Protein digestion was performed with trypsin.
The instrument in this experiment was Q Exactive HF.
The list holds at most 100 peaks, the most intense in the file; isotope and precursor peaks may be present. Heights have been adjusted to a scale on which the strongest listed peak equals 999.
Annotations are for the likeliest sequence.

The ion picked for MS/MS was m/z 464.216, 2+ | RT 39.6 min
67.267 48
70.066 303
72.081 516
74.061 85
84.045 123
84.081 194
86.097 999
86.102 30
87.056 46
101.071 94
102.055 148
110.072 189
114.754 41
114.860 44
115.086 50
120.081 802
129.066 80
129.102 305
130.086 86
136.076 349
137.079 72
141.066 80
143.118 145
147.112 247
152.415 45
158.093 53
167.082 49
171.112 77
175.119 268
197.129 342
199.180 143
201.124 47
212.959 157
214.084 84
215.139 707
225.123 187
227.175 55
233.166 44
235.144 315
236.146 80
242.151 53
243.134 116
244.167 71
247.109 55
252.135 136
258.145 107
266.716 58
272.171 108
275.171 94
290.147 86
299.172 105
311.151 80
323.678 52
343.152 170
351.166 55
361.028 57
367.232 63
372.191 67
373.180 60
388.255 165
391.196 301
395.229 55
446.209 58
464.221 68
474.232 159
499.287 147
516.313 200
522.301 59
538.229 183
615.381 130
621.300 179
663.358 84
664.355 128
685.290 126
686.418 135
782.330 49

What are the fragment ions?
175.119,y1
290.147,y2
391.196,y3
538.229,y4
343.152,y5 2+
243.134,b2
158.093,y1-NH3
373.180,y3-H2O
474.232,y4-CH4SO
621.300,y5-CH4SO
311.151,y5-CH4SO 2+
225.123,b2-H2O
372.191,b3-H2O
102.055,a1
215.139,a2
74.061,imm. T
84.045,imm. E-H2O
86.097,imm. L/I
120.081,imm. F

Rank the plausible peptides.
ELFM[Oxidation]TDR [99%]
Further peaks fit a co-eluting peptide: ELAVQIQK (2+), giving y1 147.112, y2 275.171, y3 388.255, y4 516.313, y5 615.381, y6 686.418